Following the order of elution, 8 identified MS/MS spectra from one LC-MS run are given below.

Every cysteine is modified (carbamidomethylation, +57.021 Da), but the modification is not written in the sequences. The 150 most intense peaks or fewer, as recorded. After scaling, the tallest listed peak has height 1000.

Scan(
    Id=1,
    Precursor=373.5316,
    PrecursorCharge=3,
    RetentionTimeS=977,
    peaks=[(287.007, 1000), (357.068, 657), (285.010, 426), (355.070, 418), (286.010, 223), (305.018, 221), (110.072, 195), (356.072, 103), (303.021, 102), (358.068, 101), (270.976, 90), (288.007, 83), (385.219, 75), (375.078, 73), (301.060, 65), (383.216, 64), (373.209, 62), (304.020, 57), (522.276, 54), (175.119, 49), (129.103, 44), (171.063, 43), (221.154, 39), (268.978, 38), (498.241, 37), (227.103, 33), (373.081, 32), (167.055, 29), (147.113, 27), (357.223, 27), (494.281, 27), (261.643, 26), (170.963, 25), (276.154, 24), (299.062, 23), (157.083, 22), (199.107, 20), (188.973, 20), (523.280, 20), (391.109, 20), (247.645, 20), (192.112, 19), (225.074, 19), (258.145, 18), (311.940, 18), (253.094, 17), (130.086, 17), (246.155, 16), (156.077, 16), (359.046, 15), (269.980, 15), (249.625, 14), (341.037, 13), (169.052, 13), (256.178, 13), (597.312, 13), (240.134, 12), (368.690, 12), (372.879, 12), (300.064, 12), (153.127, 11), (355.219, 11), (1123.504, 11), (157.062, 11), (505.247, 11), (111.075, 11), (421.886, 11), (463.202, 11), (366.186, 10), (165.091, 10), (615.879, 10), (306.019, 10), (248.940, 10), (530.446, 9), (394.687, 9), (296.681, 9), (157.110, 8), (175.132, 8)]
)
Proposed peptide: RVEHVDHAR (prob. 90%)
Mods: none; Calculated monoisotopic mass: 1117.5741 Da; Order not fixed by the main ion series: R1-V2
Peak labels: 110.072 (imm(H)); 111.075 (imm(H) M+1); 157.110 (y1-H2O); 175.119 (y1); 192.112 (y3^2); 246.155 (y2); 249.625 (y4^2); 256.178 (b2); 261.643 (b4^2); 357.223 (a3); 366.186 (y3-NH3); 368.690 (b6^2); 383.216 (y3); 385.219 (b3); 494.281 (a4); 498.241 (y4); 505.247 (b4-NH3); 522.276 (b4); 523.280 (b4 M+1); 597.312 (y5)

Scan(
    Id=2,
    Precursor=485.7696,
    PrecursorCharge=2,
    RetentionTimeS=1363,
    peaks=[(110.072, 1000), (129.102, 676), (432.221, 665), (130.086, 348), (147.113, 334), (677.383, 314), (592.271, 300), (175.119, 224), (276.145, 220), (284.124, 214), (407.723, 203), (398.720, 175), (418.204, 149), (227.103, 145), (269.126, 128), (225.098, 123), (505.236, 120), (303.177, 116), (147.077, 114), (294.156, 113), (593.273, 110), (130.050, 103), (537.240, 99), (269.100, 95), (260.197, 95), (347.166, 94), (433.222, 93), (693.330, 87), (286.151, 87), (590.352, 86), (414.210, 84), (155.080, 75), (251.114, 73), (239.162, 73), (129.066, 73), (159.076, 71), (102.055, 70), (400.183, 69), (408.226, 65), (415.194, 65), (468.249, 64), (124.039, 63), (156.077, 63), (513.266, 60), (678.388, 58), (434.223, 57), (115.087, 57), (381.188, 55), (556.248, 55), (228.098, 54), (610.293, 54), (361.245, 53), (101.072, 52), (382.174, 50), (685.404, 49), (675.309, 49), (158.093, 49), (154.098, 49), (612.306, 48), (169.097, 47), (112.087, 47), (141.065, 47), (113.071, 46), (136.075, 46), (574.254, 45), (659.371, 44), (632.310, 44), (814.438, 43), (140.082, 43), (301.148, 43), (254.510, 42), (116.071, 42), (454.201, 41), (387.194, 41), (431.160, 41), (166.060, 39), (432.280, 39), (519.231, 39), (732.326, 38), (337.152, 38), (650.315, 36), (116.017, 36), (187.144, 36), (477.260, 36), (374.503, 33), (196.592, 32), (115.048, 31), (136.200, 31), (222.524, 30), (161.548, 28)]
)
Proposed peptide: GVHSGTATLK (prob. 99%)
Mods: none; Calculated monoisotopic mass: 969.5243 Da; Order not fixed by the main ion series: G1-V2, G5-T6
Peak labels: 110.072 (imm(H)); 129.102 (a2); 130.086 (y1-NH3); 141.065 (int GT-H2O); 147.113 (y1); 159.076 (int GT); 225.098 (int HS); 260.197 (y2); 276.145 (b3-H2O); 294.156 (b3); 347.166 (b8-H2O^2); 361.245 (y3); 381.188 (b4); 398.720 (y8-H2O^2); 407.723 (y8^2); 408.226 (y8^2 M+1); 432.280 (y4); 477.260 (precursor-NH3^2); 590.352 (y6); 610.293 (b7); 659.371 (y7-H2O); 677.383 (y7); 678.388 (y7 M+1); 693.330 (b8-H2O); 814.438 (y8)

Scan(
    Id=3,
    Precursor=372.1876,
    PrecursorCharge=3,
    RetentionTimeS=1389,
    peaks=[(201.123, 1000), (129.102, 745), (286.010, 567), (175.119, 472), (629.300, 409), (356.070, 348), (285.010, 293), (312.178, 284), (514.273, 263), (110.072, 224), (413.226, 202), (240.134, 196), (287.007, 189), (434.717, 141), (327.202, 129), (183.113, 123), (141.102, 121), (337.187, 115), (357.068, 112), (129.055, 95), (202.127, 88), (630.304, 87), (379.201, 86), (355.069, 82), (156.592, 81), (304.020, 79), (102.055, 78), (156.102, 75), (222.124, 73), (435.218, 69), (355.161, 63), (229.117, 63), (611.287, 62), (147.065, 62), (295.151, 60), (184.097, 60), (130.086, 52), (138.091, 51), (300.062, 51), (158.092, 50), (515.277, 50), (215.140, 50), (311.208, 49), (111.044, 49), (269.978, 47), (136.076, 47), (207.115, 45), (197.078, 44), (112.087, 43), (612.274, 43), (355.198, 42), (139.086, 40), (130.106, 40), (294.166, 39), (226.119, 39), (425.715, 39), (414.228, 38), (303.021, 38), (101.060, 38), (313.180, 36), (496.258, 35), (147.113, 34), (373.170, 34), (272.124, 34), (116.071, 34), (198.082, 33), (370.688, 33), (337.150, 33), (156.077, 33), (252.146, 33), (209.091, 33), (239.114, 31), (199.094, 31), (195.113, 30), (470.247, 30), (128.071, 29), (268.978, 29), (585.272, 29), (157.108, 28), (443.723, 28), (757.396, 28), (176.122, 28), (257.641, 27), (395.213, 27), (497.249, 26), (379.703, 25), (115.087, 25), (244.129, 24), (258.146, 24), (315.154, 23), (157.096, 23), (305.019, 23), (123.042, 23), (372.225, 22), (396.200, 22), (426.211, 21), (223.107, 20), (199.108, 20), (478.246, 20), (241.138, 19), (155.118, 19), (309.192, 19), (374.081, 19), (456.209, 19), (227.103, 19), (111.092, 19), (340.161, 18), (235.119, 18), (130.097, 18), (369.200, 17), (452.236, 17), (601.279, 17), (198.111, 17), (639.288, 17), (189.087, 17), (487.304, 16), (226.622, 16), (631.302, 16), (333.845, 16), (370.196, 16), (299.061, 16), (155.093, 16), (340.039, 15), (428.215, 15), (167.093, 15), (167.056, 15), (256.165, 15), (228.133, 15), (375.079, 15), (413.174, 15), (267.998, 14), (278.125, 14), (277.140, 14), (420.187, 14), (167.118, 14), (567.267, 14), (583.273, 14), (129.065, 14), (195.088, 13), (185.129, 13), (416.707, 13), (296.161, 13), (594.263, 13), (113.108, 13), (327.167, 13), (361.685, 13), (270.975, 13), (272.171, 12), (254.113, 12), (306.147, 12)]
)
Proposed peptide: DLEKDTTHR (prob. 99%)
Mods: none; Calculated monoisotopic mass: 1113.5415 Da; Order not fixed by the main ion series: none
Peak labels: 102.055 (imm(E)); 110.072 (imm(H)); 112.087 (imm(R-NH3)); 156.592 (y2^2); 157.096 (y2^2 M+1); 157.108 (y1-H2O); 158.092 (y1-NH3); 175.119 (y1); 176.122 (y1 M+1); 198.111 (y3-H2O^2); 201.123 (a2); 202.127 (a2 M+1); 207.115 (y3^2); 229.117 (b2); 235.119 (b4-NH3^2); 239.114 (int TH); 240.134 (int EK-H2O); 241.138 (int EK-H2O M+1); 244.129 (int KD); 257.641 (y4^2); 258.146 (int EK); 294.166 (y2-H2O); 295.151 (y2-NH3); 306.147 (y5-H2O^2); 312.178 (y2); 313.180 (y2 M+1); 315.154 (y5^2); 333.845 (y8^3); 340.161 (int TTH); 355.161 (int EKD-H2O); 370.196 (y6-H2O^2); 373.170 (int EKD); 379.201 (y6^2); 379.703 (y6^2 M+1); 395.213 (y3-H2O); 396.200 (y3-NH3); 413.226 (y3); 414.228 (y3 M+1); 434.717 (y7-H2O^2); 435.218 (y7-H2O^2 M+1); 443.723 (y7^2); 496.258 (y4-H2O); 497.249 (y4-NH3); 514.273 (y4); 515.277 (y4 M+1); 583.273 (b5-H2O); 601.279 (b5); 611.287 (y5-H2O); 612.274 (y5-NH3); 629.300 (y5); 630.304 (y5 M+1); 631.302 (y5 M+2); 757.396 (y6)

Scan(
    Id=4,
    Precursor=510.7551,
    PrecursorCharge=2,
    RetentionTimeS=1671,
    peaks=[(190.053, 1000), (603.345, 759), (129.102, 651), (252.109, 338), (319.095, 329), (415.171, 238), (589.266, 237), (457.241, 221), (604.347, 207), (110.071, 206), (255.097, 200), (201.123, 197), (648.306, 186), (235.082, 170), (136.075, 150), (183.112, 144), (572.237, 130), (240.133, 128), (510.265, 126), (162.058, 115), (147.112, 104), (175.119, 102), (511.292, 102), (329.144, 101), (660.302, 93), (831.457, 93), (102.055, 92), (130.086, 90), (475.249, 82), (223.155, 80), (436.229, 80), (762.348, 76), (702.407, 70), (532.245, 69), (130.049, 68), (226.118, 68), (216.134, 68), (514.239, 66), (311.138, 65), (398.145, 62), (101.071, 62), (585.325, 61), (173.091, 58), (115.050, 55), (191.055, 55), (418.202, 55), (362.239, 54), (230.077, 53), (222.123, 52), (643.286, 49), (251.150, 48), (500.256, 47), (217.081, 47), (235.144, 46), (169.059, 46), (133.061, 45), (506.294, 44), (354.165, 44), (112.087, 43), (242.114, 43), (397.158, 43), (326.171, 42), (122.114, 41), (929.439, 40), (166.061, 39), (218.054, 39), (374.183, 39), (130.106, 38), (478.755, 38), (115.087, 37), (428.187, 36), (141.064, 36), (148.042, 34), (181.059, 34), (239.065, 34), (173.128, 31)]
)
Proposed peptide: [+42.0106]-M[+15.9949]EVPGSSKK (prob. 99%)
Mods: acetylation on the N-terminus and oxidation on M1; Calculated monoisotopic mass: 1019.4957 Da; Protein's organism: Arabidopsis thaliana; Order not fixed by the main ion series: S7-K8
Peak labels: 102.055 (imm(E)); 129.102 (y1-H2O); 130.086 (y1-NH3); 130.106 (y1-H2O M+1); 147.112 (y1); 162.058 (a1); 190.053 (b1); 191.055 (b1 M+1); 216.134 (y4-H2O^2); 242.114 (int PGS); 255.097 (b2-CH4SO); 319.095 (b2); 326.171 (int EVP); 329.144 (int PGSS); 354.165 (b3-CH4SO); 362.239 (y3); 457.241 (int PGSSK); 478.755 (precursor-CH4SO^2); 506.294 (y5); 572.237 (b5); 603.345 (y6); 604.347 (y6 M+1); 702.407 (y7); 831.457 (y8)

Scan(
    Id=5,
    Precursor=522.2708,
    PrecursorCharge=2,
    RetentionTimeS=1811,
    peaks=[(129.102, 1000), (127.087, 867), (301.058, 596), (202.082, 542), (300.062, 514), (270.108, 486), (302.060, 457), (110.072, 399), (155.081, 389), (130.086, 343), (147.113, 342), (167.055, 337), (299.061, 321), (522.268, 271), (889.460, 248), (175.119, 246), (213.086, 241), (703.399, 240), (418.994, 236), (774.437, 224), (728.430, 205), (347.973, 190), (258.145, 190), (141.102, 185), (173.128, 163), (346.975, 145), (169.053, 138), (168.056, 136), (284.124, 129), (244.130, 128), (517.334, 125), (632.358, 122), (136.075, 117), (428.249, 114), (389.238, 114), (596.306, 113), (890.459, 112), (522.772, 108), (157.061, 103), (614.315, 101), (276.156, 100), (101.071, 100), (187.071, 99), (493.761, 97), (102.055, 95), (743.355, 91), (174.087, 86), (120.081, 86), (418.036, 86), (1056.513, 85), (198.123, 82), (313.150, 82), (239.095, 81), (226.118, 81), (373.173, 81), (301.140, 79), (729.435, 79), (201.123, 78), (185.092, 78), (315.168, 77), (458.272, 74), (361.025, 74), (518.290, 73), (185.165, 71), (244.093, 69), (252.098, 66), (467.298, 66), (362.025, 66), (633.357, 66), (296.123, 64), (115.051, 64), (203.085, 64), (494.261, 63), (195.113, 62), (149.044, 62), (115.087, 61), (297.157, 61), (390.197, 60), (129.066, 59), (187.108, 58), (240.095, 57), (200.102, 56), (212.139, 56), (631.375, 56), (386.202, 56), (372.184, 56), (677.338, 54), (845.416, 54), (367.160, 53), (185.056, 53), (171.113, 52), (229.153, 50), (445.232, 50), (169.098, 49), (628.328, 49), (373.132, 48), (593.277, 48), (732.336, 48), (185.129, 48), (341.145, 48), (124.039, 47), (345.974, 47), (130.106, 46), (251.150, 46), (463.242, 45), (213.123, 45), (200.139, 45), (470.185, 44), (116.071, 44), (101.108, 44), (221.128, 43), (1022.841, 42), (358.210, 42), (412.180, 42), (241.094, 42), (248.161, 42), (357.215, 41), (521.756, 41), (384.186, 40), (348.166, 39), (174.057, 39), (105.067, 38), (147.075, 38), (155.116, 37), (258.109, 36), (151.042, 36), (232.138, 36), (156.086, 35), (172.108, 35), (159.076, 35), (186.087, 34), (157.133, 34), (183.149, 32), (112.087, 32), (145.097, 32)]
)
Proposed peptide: GPDAADKLEK (prob. 99%)
Mods: none; Calculated monoisotopic mass: 1042.5295 Da; Order not fixed by the main ion series: none
Peak labels: 101.108 (imm(K)); 102.055 (imm(E)); 127.087 (a2); 129.102 (y1-H2O); 130.086 (y1-NH3); 130.106 (y1-H2O M+1); 147.113 (y1); 155.081 (b2); 156.086 (b2 M+1); 252.098 (b3-H2O); 258.109 (int DAA); 258.145 (y2-H2O); 270.108 (b3); 276.156 (y2); 284.124 (int PDA); 313.150 (a4); 315.168 (int ADK); 341.145 (b4); 357.215 (int DKL); 384.186 (a5); 386.202 (int AADK); 389.238 (y3); 412.180 (b5); 428.249 (int ADKL); 445.232 (y8^2); 470.185 (int PDAAD); 493.761 (y9^2); 494.261 (y9^2 M+1); 517.334 (y4); 522.268 (precursor^2); 522.772 (precursor^2 M+1); 632.358 (y5); 633.357 (y5 M+1); 703.399 (y6); 774.437 (y7); 889.460 (y8); 890.459 (y8 M+1)

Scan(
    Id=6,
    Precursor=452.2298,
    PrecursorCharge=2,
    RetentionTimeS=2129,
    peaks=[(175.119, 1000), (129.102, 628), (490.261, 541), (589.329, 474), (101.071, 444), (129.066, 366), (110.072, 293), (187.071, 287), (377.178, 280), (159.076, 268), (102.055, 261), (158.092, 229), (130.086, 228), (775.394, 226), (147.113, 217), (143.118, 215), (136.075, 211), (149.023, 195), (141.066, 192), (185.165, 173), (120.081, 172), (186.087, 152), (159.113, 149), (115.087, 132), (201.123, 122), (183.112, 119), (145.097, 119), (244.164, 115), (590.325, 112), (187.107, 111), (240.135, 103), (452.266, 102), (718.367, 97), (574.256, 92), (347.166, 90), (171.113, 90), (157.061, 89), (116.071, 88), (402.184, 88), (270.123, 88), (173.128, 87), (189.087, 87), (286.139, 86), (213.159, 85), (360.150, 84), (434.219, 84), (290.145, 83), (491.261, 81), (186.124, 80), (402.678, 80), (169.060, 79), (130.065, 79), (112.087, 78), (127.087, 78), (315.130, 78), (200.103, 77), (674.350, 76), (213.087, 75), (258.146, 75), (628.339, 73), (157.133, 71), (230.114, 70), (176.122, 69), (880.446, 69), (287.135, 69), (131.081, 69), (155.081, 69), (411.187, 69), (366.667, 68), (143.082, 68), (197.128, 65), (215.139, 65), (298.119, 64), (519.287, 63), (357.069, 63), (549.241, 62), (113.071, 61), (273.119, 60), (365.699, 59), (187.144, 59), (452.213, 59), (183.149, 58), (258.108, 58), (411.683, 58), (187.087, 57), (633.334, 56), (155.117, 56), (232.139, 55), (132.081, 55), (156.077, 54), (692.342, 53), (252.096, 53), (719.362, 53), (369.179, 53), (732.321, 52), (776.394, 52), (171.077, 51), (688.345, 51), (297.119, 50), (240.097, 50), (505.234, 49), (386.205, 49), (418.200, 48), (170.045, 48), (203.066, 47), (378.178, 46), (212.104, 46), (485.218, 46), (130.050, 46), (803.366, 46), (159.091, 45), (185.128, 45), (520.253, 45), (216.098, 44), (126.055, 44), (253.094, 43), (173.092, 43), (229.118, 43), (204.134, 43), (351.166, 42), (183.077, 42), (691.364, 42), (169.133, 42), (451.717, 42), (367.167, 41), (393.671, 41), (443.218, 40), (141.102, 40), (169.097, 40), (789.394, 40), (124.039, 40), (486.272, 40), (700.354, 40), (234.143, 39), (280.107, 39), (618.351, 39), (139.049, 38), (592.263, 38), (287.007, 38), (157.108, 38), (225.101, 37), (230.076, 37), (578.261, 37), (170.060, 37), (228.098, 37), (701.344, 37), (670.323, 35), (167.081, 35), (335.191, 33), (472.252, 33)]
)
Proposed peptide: GAGEVISDR (prob. 99%)
Mods: none; Calculated monoisotopic mass: 902.4458 Da; Order not fixed by the main ion series: G1-A2
Peak labels: 101.071 (a2); 102.055 (imm(E)); 112.087 (imm(R-NH3)); 129.066 (b2); 157.108 (y1-H2O); 158.092 (a3); 175.119 (y1); 176.122 (y1 M+1); 186.087 (b3); 240.097 (int AGE-H2O); 258.108 (int AGE); 273.119 (y2-NH3); 286.139 (int GEV); 287.135 (a4); 290.145 (y2); 297.119 (b4-H2O); 315.130 (b4); 360.150 (y3-NH3); 377.178 (y3); 378.178 (y3 M+1); 472.252 (y4-H2O); 490.261 (y4); 491.261 (y4 M+1); 589.329 (y5); 701.344 (y6-NH3); 718.367 (y6); 775.394 (y7); 776.394 (y7 M+1)

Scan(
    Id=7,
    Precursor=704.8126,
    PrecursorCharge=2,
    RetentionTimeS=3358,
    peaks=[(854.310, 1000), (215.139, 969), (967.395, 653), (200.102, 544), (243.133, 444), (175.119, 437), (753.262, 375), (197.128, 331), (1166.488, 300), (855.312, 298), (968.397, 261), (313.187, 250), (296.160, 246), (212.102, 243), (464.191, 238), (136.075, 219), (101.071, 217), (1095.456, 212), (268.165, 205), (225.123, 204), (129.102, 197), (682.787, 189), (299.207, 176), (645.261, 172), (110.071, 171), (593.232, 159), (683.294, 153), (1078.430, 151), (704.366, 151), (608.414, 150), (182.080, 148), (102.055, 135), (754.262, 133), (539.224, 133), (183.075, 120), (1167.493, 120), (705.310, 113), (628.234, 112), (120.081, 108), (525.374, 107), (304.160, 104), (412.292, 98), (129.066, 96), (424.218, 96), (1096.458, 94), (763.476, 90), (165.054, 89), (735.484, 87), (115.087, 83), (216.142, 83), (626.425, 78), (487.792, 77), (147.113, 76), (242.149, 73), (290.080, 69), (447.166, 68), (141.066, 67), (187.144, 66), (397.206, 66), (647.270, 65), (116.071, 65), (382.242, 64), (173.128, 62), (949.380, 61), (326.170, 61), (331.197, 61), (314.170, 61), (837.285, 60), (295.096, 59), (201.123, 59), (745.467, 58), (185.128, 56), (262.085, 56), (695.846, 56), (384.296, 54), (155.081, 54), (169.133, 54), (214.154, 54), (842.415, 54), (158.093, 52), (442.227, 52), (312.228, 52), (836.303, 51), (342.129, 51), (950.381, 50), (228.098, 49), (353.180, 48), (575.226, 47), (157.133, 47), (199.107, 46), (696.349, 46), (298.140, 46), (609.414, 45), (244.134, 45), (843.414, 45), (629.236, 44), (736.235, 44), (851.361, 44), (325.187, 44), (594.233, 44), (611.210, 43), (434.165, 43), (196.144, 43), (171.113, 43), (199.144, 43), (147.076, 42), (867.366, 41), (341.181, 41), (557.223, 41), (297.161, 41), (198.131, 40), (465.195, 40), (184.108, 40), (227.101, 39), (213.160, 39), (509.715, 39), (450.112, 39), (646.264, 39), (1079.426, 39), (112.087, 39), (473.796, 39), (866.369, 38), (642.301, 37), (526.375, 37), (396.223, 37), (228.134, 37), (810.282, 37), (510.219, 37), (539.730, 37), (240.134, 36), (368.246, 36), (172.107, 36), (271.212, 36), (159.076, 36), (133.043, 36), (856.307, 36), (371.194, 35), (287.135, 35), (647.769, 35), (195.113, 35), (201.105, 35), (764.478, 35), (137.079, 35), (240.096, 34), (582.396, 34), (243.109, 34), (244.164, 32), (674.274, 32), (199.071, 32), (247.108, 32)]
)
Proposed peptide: ELAQLTCECER (prob. 99%)
Mods: only the fixed ones; Calculated monoisotopic mass: 1407.6123 Da; Order not fixed by the main ion series: E1-L2
Peak labels: 101.071 (imm(Q)); 102.055 (a1); 112.087 (imm(R-NH3)); 133.043 (imm(C(cam))); 157.133 (int LA-CO); 158.093 (y1-NH3); 172.107 (int AQ-CO); 175.119 (y1); 185.128 (int LA); 200.102 (int AQ); 201.105 (int AQ M+1); 214.154 (int QL-CO); 215.139 (a2); 216.142 (a2 M+1); 225.123 (b2-H2O); 242.149 (int QL); 243.133 (b2); 244.134 (b2 M+1); 262.085 (int TC); 287.135 (y2-NH3); 290.080 (int CE); 296.160 (b3-H2O); 297.161 (b3-H2O M+1); 304.160 (y2); 313.187 (int LAQ); 314.170 (b3); 424.218 (b4-H2O); 442.227 (b4); 447.166 (y3-NH3); 450.112 (int CEC); 464.191 (y3); 465.195 (y3 M+1); 539.224 (y8-H2O^2); 539.730 (y8-H2O^2 M+1); 575.226 (y4-H2O); 593.232 (y4); 594.233 (y4 M+1); 736.235 (y5-NH3); 753.262 (y5); 754.262 (y5 M+1); 836.303 (y6-H2O); 837.285 (y6-NH3); 854.310 (y6); 855.312 (y6 M+1); 949.380 (y7-H2O); 950.381 (y7-H2O M+1); 967.395 (y7); 968.397 (y7 M+1); 1078.430 (y8-NH3); 1079.426 (y8-NH3 M+1); 1095.456 (y8); 1096.458 (y8 M+1); 1166.488 (y9); 1167.493 (y9 M+1)

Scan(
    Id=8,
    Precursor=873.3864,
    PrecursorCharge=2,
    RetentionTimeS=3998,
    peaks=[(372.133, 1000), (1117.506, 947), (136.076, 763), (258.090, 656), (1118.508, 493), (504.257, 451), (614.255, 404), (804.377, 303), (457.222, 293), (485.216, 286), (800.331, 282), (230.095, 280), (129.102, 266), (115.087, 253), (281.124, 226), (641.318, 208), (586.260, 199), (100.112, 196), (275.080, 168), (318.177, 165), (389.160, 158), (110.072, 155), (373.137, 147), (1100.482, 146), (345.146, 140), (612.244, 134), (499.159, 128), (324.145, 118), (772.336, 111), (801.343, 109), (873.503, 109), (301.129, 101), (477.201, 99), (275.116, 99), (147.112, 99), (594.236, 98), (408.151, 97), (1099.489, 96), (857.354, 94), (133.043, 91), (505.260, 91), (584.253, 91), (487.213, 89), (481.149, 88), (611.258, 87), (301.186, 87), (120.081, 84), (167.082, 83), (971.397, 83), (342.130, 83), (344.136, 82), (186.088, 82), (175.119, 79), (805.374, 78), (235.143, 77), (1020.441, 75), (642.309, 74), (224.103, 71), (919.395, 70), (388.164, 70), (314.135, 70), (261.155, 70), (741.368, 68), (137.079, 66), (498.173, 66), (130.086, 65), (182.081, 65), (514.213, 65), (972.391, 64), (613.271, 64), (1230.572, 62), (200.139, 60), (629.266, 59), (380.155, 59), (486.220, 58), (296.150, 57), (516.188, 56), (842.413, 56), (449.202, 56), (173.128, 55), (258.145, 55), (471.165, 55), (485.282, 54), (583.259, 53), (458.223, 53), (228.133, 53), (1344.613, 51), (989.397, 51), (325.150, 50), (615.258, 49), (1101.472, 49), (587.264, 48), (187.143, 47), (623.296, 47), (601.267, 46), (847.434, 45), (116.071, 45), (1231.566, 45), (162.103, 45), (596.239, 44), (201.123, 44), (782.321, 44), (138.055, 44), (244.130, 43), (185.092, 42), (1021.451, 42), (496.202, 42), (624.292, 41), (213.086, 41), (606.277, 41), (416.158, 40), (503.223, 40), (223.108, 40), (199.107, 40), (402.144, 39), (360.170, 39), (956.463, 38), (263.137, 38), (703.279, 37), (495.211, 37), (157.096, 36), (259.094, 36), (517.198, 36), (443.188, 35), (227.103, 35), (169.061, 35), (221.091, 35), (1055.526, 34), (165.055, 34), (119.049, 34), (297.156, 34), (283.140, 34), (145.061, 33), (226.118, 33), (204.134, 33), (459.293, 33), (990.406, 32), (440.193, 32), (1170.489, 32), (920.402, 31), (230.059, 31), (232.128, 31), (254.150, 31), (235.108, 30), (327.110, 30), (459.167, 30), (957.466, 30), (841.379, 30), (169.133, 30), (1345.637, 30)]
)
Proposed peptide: GSPCNIPTDYHWGNK (prob. 99%)
Mods: only the fixed ones; Calculated monoisotopic mass: 1744.7628 Da; Protein's organism: Arabidopsis thaliana; Order not fixed by the main ion series: G1-S2, P3-C4
Peak labels: 110.072 (imm(H)); 129.102 (y1-H2O); 130.086 (y1-NH3); 133.043 (imm(C(cam))); 136.076 (imm(Y)); 137.079 (imm(Y) M+1); 145.061 (b2); 147.112 (y1); 224.103 (b3-H2O); 244.130 (y2-NH3); 261.155 (y2); 314.135 (int PTD); 318.177 (y3); 372.133 (int PCN); 373.137 (int PCN M+1); 388.164 (int CNI); 402.144 (b4); 416.158 (int DYH); 459.167 (int SPCN); 485.216 (int PCNI); 486.220 (int PCNI M+1); 495.211 (int HWGN); 498.173 (b5-H2O); 499.159 (b5-NH3); 504.257 (y4); 505.260 (y4 M+1); 516.188 (b5); 611.258 (b6-H2O); 612.244 (b6-NH3); 614.255 (int PTDYH); 615.258 (int PTDYH M+1); 624.292 (y5-NH3); 629.266 (b6); 641.318 (y5); 800.331 (b14^2); 804.377 (y6); 805.374 (y6 M+1); 919.395 (y7); 920.402 (y7 M+1); 1020.441 (y8); 1021.451 (y8 M+1); 1099.489 (y9-H2O); 1100.482 (y9-NH3); 1117.506 (y9); 1118.508 (y9 M+1); 1230.572 (y10); 1231.566 (y10 M+1); 1344.613 (y11)

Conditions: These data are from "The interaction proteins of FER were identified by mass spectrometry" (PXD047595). The sample was taken from Arabidopsis thaliana. Bead-bound IP proteins denatured in GdmCl, filter-aided (10 kDa) trypsin digestion, C18 StageTip desalting; nano-LC C18 90 min gradient on Q Exactive Plus, top-20 DDA HCD. Experimental condition: genotype: FER-GFP transgenic; treatment: FER-GFP pull-down. Cleavage enzyme: trypsin. Fragmentation was carried out by HCD, with Q Exactive Plus as the instrument.